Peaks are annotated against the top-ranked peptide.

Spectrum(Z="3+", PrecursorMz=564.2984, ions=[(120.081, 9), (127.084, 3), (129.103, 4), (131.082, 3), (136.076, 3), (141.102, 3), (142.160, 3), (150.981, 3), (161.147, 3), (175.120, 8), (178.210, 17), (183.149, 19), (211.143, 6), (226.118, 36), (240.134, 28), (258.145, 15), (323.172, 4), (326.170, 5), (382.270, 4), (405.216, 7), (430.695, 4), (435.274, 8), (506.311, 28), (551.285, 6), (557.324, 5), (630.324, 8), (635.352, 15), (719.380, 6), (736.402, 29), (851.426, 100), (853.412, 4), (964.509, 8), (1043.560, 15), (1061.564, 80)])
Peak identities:
ion	m/z
y1 +R	175.120
y3 +FI	435.274
y4 +A	506.311
y5 +E	635.352
y6 +T	736.402
y7 +D	851.426
y8 +L	964.509
y9 +P	1061.564
b3 +ASV	258.145
b4 +F	405.216
b6 +PQ	630.324
y6-NH3	719.380
y9-H2O	1043.560
b3-H2O	240.134
a2	131.082
internal PL-CO	183.149
internal PL	211.143
internal PQ	226.118
internal PQP	323.172
internal PLD	326.170
internal PQPLD	551.285
immonium F	120.081
Peptide candidates:
- ASVFPQPLDTEAFIR | confident, 99%
Calculated mass: 1689.8726 Da
Precursor mass error: +0.4 ppm
Intensity explained: 89%
Cleavages seen: 10 of 14
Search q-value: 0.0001
Source protein: Malic enzyme (LOC113492630, A0A7E5VCH9)
Position in protein: 589-603
Taxon: Trichoplusia ni
Precursor neutral mass: 1689.873 Da

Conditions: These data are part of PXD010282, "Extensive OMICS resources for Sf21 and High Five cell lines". Species listed for the study: Spodoptera frugiperda and Trichoplusia ni. Conditions of this sample: strain: High Five; material: cells; extract: tryptic peptides, high pH reversed-phase prefractionated; method: MaxQuant Andromeda peak list, HCD FTMS. The proteins had been digested by trypsin. Where isotope peaks gave a fragment's charge, it was converted to its singly charged m/z.